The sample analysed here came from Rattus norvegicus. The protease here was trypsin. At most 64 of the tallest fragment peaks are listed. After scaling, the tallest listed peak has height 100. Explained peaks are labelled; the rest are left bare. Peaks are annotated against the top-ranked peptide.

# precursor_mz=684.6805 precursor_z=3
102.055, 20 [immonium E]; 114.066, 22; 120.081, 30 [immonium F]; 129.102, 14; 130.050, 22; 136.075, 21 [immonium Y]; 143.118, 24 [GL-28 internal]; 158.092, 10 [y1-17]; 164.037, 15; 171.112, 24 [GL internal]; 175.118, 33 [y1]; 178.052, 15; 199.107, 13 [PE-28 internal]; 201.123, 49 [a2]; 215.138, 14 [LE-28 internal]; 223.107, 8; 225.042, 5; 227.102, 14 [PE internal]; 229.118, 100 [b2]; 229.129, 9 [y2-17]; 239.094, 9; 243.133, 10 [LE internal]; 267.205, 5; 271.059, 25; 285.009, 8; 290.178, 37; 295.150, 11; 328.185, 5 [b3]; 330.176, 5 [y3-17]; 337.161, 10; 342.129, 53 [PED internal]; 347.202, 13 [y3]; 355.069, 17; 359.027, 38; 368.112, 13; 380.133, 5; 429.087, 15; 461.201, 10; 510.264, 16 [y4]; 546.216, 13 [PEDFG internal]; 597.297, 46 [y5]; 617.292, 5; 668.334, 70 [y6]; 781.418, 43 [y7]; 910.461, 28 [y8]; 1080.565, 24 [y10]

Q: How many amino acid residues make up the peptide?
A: 19 amino acid residues.

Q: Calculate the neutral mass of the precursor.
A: The neutral mass is 2051.020 Da, from (m/z − 1.00728) × 3.

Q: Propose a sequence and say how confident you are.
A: VEVPEDFGVGLEIASYTAR
P(correct): 0.99
Close rivals: none found

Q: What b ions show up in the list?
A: b2 and b3.